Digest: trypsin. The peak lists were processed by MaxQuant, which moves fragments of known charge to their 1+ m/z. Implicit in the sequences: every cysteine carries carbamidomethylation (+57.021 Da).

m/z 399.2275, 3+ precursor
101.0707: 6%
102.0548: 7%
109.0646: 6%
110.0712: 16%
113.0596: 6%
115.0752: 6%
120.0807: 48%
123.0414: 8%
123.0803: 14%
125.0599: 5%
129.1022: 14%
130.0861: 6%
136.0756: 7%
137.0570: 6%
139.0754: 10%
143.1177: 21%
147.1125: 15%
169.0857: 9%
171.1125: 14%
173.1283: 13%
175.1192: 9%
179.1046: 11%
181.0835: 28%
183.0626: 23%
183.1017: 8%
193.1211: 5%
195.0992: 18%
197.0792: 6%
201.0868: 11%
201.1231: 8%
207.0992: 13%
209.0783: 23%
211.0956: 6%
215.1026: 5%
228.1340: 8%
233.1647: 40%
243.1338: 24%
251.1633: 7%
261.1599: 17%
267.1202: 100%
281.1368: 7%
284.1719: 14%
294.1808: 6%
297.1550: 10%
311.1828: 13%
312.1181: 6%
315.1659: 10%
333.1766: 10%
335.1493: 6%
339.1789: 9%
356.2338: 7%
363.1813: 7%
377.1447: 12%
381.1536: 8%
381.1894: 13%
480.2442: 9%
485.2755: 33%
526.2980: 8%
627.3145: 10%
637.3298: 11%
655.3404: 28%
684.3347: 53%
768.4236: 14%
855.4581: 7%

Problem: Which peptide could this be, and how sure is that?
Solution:
1) LGGISIEELHK 0.99

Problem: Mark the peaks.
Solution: {"E immonium": 102.05, "H immonium": 110.07, "y1-H2O": 129.10, "y1-NH3": 130.09, "a2": 143.12, "y1": 147.11, "b2": 171.11, "b3": 228.13, "y2": 284.17, "y4": 526.30, "y5-H2O": 637.33, "y5": 655.34, "y6": 768.42, "y7": 855.46}

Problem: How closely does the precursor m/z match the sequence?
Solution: By calculation the m/z is 399.2276, which means an error of -0.1 ppm.

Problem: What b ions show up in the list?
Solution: b2 and b3.

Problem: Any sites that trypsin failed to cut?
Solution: No missed cleavages.